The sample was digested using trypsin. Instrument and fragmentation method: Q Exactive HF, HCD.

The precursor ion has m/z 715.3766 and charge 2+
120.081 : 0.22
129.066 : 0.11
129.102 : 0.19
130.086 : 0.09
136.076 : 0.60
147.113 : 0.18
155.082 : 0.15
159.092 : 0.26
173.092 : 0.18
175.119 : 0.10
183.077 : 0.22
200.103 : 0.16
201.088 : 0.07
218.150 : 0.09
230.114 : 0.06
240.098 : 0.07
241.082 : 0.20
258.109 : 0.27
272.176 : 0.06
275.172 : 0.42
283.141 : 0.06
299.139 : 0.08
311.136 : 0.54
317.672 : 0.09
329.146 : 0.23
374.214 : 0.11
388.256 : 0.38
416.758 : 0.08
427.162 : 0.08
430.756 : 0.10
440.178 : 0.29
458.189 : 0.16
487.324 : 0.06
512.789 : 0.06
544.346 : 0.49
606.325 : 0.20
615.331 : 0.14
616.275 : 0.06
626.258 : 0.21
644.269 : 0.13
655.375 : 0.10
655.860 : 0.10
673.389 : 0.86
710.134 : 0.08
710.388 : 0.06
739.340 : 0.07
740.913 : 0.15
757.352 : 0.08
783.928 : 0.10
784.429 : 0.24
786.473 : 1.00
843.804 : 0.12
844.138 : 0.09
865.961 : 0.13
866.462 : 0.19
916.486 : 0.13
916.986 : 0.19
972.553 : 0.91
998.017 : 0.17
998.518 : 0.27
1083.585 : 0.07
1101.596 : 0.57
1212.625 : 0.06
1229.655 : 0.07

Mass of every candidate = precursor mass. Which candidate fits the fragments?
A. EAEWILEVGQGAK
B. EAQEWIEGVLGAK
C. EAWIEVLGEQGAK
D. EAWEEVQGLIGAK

Answer: B
The counts of b and y ions that match are 6 for A, 17 for B, 6 for C and 7 for D.

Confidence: very strong, 99%
Peak labels: y1 +K 147.113 | y2 +A 218.150 | y3 +G 275.172 | y4 +L 388.256 | y5 +V 487.324 | y6 +G 544.346 | y7 +E 673.389 | y8 +I 786.473 | y9 +W 972.553 | y10 +E 1101.596 | y11 +Q 1229.655 | y11++ 615.331 | b2 +EA 201.088 | b3 +Q 329.146 | b4 +E 458.189 | b5 +W 644.269 | b6 +I 757.352 | y1-H2O 129.102 | y1-NH3 130.086 | y7-H2O 655.375 | y10-H2O 1083.585 | y11-NH3 1212.625 | y11-H2O++ 606.325 | b2-H2O 183.077 | b3-H2O 311.136 | b4-H2O 440.178 | b5-H2O 626.258 | b6-H2O 739.340 | a2 173.092 | a5 616.275 | int. GA 129.066 | int. AQ 200.103 | int. QE-CO 230.114 | int. QE-H2O 240.098 | int. QE 258.109 | Imm-W 159.092